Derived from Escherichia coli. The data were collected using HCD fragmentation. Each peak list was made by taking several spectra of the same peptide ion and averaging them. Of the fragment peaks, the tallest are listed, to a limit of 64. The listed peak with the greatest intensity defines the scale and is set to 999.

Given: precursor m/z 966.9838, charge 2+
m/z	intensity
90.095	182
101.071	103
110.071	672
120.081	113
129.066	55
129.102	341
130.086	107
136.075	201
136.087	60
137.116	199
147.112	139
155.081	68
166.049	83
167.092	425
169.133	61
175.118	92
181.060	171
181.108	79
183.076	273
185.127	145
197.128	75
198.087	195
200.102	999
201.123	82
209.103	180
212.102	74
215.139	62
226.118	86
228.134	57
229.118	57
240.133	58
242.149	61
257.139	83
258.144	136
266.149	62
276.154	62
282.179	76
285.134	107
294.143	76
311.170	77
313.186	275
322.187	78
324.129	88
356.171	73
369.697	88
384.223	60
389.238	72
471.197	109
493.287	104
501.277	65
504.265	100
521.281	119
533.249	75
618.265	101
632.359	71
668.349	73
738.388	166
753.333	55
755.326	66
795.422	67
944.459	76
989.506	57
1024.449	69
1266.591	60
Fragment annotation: 147.11 y1 +K, 276.15 y2 +E, 389.24 y3 +L, 504.27 y4 +D, 632.36 y5 +K, 795.42 y6 +Y, 989.51 y7 +H(+57.02), 200.10 b2 +AQ, 313.19 b3 +I, 384.22 b4 +A, 521.28 b5 +H, 668.35 b6 +F, 944.46 b8 +FE, 129.10 y1-H2O, 130.09 y1-NH3, 258.14 y2-H2O, 183.08 b2-NH3, 493.29 a5, 181.11 int(AH-CO), 185.13 int(IA), 201.12 int(DL-CO), 209.10 int(AH), 229.12 int(DL), 242.15 int(QI), 257.14 int(HF-CO), 285.13 int(HF), 322.19 int(IAH), 324.13 int(EH(+57.02)), 356.17 int(AHF), 471.20 int(FEH(+57.02)), 618.27 int(FFEH(+57.02)), 101.07 imm(Q), 110.07 imm(H), 120.08 imm(F), 136.08 imm(Y)
Rank 1: AQIAHFFEH(+57.02)YKDLEK
Certainty: confident
Mods: carbamidomethylation on H9 | Molecular formula: C90H129N23O25 | Share of listed intensity explained: 65% | Bond coverage: 12 of 14 | Protein: Inorganic pyrophosphatase (ppa, P0A7A9) | Residues: 133-147 | Protein's organism: Escherichia coli